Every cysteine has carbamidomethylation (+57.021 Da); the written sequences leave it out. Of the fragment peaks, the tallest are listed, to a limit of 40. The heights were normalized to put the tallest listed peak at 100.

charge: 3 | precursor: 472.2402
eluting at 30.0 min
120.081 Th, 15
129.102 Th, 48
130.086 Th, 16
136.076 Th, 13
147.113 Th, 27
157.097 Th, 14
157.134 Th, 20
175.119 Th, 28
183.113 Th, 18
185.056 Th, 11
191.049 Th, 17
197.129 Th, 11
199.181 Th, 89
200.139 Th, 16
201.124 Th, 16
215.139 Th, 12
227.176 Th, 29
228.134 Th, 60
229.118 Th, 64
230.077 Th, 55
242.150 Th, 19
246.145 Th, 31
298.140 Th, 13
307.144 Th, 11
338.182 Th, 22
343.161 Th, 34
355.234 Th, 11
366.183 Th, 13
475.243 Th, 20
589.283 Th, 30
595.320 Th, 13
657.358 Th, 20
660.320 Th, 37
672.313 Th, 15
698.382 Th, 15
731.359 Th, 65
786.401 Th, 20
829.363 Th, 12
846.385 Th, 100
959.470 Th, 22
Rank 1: ILDNLDAANHYR
How sure: 0.99
PTMs: none | Theoretical neutral mass: 1413.7001 Da | Precursor error: -0.9 ppm | Matched intensity: 66% | Source protein: Structural maintenance of chromosomes flexible hinge domain-containing protein 1 (SMCHD1, A6NHR9) | Location: 1836-1847 | Measured neutral mass: 1413.699 Da
Annotated peaks:
846.385 y7
199.181 a2
731.359 y6
229.118 internal LD
228.134 internal NL
230.077 internal DN
660.320 y5
343.161 internal LDN
589.283 y4
227.176 b2
175.119 y1
338.182 y2
959.470 y8
475.243 y3
200.139 internal NL-CO
201.124 internal LD-CO
136.076 imm. Y
366.183 y6²⁺
829.363 y7-NH3

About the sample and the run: Organism of origin: Homo sapiens. The sample: clinical group: histologically normal; time: adult; material: monocytes; extract: basic reversed-phase peptide fractionation; method: basic reversed-phase fractionation, LTQ Orbitrap Elite; fraction: 15. Peptide fragmentation: HCD.